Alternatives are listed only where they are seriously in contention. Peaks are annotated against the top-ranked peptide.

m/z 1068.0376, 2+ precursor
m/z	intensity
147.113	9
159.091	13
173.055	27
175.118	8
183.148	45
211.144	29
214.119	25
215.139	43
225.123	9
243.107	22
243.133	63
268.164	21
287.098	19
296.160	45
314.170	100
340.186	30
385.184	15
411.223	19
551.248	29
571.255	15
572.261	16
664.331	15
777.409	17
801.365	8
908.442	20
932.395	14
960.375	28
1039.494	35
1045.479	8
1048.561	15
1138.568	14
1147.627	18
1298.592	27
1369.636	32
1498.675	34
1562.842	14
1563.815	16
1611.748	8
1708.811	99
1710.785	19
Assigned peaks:
147.113 y1
183.148 internal LP-CO
211.144 internal LP
215.139 a2
225.123 b2-H2O
243.133 b2
296.160 b3-H2O
314.170 b3
340.186 internal PIE
411.223 internal PIEA
551.248 y5
571.255 internal PIEAC[+57.0215]
664.331 y6
777.409 y7
1039.494 y9
1138.568 y10
1298.592 y11
1369.636 y12
1498.675 y13
1611.748 y14
1708.811 y15
First choice: EIALPIEAC[+57.0215]VMMLLSEGMK - 0.99
Mass error: +2.8 ppm | Backbone bonds with an ion: 13 of 18

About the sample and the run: The sample under study is from Homo sapiens. Sample conditions: material: primary meningeal cells; extract: tryptic digest, total proteome. Protein digestion was performed with trypsin. For these measurements the instrument was Q Exactive HF.